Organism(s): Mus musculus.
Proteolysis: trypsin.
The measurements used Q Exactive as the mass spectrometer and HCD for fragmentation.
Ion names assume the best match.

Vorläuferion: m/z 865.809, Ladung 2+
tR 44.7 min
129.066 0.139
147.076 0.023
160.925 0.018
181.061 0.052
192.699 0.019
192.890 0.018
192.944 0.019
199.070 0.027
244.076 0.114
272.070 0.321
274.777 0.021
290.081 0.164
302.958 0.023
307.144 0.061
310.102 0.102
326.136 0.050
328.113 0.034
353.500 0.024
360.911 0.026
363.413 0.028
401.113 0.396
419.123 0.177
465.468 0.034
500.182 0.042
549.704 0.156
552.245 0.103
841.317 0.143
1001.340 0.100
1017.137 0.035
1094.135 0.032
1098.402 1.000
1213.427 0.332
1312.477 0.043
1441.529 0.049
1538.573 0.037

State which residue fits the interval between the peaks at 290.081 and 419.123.
A residue mass of 129.043, that of glutamate (E), matches the observed gap of 129.042.

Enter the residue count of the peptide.
It contains 14 residues.

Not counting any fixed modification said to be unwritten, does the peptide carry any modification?
Yes. What should be reported: carbamidomethylation on C2, carbamidomethylation on C7, carbamidomethylation on C8 and carbamidomethylation on C13.

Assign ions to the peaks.
307.144 y2 +C[Carbamidomethyl]K, 552.245 y5 +GST, 841.317 y7 +C[Carbamidomethyl]E, 1001.340 y8 +C[Carbamidomethyl], 1098.402 y9 +P, 549.704 y9++, 1213.427 y10 +D, 1441.529 y12 +EV, 290.081 b2 +EC[Carbamidomethyl], 419.123 b3 +E, 272.070 b2-H2O, 401.113 b3-H2O, 500.182 b4-H2O

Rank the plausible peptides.
EC[Carbamidomethyl]EVDPC[Carbamidomethyl]C[Carbamidomethyl]EGSTC[Carbamidomethyl]K
Est. probability: 0.99
Not ruled out: none

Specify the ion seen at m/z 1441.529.
mz=1441.529; ion=y12; description=the last 12 residues (EVDPCCEGSTCK), charge 1+

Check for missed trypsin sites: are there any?
No missed sites.

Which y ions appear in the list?
y2, y5, y7, y8, y9, y10 and y12.